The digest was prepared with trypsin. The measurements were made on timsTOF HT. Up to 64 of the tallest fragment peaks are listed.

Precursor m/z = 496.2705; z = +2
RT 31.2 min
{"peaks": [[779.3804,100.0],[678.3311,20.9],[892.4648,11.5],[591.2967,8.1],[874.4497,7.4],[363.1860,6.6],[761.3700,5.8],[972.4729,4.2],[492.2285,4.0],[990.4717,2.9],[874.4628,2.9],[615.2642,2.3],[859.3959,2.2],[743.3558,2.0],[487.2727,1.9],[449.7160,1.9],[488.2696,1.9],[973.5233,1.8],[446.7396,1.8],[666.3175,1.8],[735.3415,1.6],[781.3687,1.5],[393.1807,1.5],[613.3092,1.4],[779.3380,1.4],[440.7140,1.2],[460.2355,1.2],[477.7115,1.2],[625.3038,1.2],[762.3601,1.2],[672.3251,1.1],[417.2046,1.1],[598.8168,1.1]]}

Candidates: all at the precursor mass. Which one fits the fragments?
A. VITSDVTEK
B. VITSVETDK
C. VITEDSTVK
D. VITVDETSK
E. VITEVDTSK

Answer: B, VITSVETDK. Count of matched b and y ions: 5 for A, 7 for B, 4 for C, 4 for D and 4 for E.

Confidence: 0.99
Fragment annotation:
363.1860: y3
446.7396: y8(2+)
487.2727: precursor-H2O(2+)
492.2285: y4
591.2967: y5
678.3311: y6
761.3700: y7-H2O
762.3601: y7-NH3
779.3804: y7
874.4497: y8-H2O
892.4648: y8